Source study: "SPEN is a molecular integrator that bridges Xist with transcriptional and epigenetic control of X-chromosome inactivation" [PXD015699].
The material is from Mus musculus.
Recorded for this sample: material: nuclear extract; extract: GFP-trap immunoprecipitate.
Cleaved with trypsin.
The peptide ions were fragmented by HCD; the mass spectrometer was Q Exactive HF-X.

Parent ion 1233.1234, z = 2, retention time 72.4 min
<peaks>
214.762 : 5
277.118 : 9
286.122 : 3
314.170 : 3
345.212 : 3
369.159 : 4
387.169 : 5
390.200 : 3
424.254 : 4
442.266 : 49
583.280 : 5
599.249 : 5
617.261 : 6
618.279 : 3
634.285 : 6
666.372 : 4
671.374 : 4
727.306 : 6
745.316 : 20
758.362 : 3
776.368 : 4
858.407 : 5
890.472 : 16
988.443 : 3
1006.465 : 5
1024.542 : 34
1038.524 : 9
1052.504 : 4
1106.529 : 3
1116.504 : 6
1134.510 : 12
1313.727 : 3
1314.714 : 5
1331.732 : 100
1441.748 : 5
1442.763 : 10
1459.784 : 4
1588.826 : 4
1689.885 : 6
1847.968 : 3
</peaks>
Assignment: FELPMGTTEQPPLPQQTQPPTK
Conf.: confident
Other possibilities: none
PTMs: none
Matched intensity: 78%
Backbone bonds with an ion: 11 of 21
Precursor neutral mass: 2464.232 Da
Fragment matches: 277.12 b2, 286.12 internal PMG, 345.21 y3, 387.17 internal PMGT, 390.20 b3, 424.25 y4-H2O, 442.27 y4, 583.28 internal PQQTQ, 617.26 internal PMGTTE, 666.37 y12^2+, 671.37 y6, 758.36 b7-H2O, 776.37 b7, 988.44 b9-H2O, 1006.47 b9, 1024.54 y9, 1038.52 y19^2+, 1116.50 b10-H2O, 1134.51 b10, 1313.73 y12-H2O, 1314.71 y12-NH3, 1331.73 y12, 1442.76 y13-NH3, 1459.78 y13, 1588.83 y14, 1689.89 y15, 1847.97 y17